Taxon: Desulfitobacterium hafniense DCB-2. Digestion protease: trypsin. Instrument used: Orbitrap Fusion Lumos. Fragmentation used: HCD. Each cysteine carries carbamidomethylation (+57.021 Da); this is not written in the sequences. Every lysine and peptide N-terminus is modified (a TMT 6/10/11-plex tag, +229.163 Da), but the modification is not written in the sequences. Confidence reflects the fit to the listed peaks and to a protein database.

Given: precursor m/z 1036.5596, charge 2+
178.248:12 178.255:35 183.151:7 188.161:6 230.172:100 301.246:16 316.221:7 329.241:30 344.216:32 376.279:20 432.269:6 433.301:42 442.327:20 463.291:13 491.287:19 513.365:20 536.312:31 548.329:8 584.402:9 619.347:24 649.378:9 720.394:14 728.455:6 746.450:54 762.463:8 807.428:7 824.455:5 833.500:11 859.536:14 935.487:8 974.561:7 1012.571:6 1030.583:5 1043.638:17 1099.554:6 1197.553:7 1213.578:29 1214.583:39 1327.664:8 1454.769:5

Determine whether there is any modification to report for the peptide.
No, there is none to report.

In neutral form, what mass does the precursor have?
M = (m/z − 1.00728) × 2 = 2071.105 Da.

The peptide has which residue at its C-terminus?
Lysine, symbol K.

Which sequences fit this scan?
1. NFQTSQYDLPICK	confident, 99%

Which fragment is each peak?
intact tag at 230.172, y4+ at 746.450, b8+ 13C at 1214.583, b1+ at 344.216, y2+ at 536.312, b8+ at 1213.578, b3+ at 619.347, y1+ at 376.279, b2+ at 491.287, b4+ at 720.394, y5+ at 859.536, a2+ at 463.291, b6+ at 935.487, a1+ at 316.221, b5+ at 807.428, y6+ at 974.561

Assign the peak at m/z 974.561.
The ion y6+ accounts for m/z 974.561: the last 6 residues (DLPICK), charge 1+.